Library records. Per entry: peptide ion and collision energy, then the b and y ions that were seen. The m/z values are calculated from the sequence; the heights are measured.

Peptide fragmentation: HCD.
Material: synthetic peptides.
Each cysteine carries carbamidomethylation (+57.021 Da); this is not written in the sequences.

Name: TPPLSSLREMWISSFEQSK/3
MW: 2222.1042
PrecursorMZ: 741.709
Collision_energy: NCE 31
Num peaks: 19
147.113 8 y1
199.108 24 b2
234.145 8 y2
296.160 3 b3
362.203 5 y3
491.246 4 y4
638.314 4 y5
649.832 2 b11^2+
706.374 3 b12^2+
725.346 5 y6
812.378 18 y7
864.425 4 y14^2+
907.941 23 y15^2+
925.463 8 y8
964.483 13 y16^2+
1013.009 100 y17^2+
1061.536 5 y18^2+
1111.542 3 y9
1112.577 3 b10

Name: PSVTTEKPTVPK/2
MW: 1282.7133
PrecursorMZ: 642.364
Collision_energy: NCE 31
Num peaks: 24
147.113 10 y1
185.092 25 b2
244.166 100 y2
284.160 15 b3
343.234 3 y3
385.208 8 b4
486.256 3 b5
500.787 7 y9^2+
520.785 1 b10^2+
541.334 20 y5
550.322 11 y10^2+
569.311 2 b11^2+
593.838 17 y11^2+
615.298 9 b6
669.429 11 y6
743.393 11 b7
798.472 10 y7
840.446 1 b8
899.520 19 y8
941.494 3 b9
1000.567 36 y9
1040.562 38 b10
1099.636 10 y10
1186.668 11 y11

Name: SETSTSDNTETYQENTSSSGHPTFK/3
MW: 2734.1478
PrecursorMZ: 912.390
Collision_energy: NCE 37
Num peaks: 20
147.113 8 y1
217.082 93 b2
294.181 22 y2
318.130 20 b3
387.201 2 y7^2+
395.229 10 y3
405.162 2 b4
492.282 100 y4
629.341 8 y5
686.362 13 y6
773.394 12 y7
860.426 19 y8
923.359 2 b9
947.458 26 y9
1048.506 16 y10
1162.549 20 y11
1291.591 18 y12
1419.650 10 y13
1582.713 5 y14
1683.761 5 y15

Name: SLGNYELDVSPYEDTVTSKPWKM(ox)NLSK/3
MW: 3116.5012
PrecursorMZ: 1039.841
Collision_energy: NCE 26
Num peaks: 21
201.123 18 b2
234.145 5 y2
258.145 11 b3
372.188 11 b4
535.251 18 b5
664.294 9 b6
768.416 7 y13^2+
991.473 5 b9
1019.534 27 y8
1020.509 52 y17^2+
1064.025 100 y18^2+
1113.559 36 y19^2+
1147.629 7 y9
1171.073 55 y20^2+
1227.615 48 y21^2+
1234.661 7 y10
1292.136 52 y22^2+
1335.709 9 y11
1373.668 16 y23^2+
1430.689 5 y24^2+
1459.200 7 y25^2+

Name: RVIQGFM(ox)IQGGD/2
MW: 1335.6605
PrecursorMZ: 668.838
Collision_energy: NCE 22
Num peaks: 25
134.045 27 y1
191.066 14 y2
248.088 80 y3
256.177 14 b2
351.208 4 b6^2+
369.261 82 b3
376.146 92 y4
424.726 73 b7^2+
481.268 46 b8^2+
489.230 35 y5
497.319 60 b4
545.297 86 b9^2+
554.341 10 b5
573.808 100 b10^2+
602.319 51 b11^2+
636.266 26 y6
701.409 44 b6
783.334 4 y7
840.356 15 y8
848.445 62 b7
961.529 80 b8
968.414 25 y9
1081.498 5 y10
1089.587 57 b9
1146.609 3 b10

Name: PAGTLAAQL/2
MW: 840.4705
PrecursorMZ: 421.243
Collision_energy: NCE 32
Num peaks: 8
132.102 70 y1
169.097 15 b2
226.119 29 b3
260.160 5 y2
327.166 42 b4
440.250 55 b5
511.287 100 b6
582.325 12 b7

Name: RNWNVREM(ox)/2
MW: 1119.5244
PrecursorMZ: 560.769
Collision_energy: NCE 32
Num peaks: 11
166.053 100 y1
271.151 27 b2
295.096 9 y2
413.725 91 b6^2+
457.231 27 b3
478.246 100 b7^2+
571.274 73 b4
664.308 18 y5
670.342 73 b5
850.388 18 y6
964.431 36 y7

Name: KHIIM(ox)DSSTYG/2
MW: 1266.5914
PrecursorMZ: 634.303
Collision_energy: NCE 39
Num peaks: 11
239.103 100 y2
266.161 44 b2
377.699 18 b6^2+
379.245 63 b3
421.215 13 b7^2+
492.329 30 b4
639.365 15 b5
754.392 19 b6
841.424 19 b7
928.456 11 b8
1029.503 13 b9

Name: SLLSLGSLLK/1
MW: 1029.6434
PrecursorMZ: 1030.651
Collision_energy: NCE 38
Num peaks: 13
147.113 20 y1
201.123 100 b2
260.197 27 y2
314.207 38 b3
373.281 10 y3
401.239 23 b4
460.313 19 y4
517.334 24 y5
571.345 6 b6
630.419 12 y6
658.377 6 b7
717.451 17 y7
830.535 6 y8

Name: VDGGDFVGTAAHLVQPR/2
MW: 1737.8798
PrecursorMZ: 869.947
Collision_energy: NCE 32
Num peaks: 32
175.119 4 y1
215.103 6 b2
272.124 2 b3
272.172 26 y2
329.146 3 b4
400.230 22 y3
444.173 13 b5
446.262 1 y8^2+
496.785 3 y9^2+
499.299 19 y4
525.296 13 y10^2+
574.830 10 y11^2+
591.241 21 b6
612.383 19 y5
648.365 12 y12^2+
690.309 6 b7
705.878 3 y13^2+
734.389 2 y14^2+
749.442 28 y6
762.900 19 y15^2+
820.479 25 y7
891.516 25 y8
992.564 16 y9
1049.585 100 y10
1127.512 5 b12
1148.653 28 y11
1240.596 5 b13
1295.722 8 y12
1339.664 5 b14
1410.749 2 y13
1467.723 3 b15
1524.792 1 y15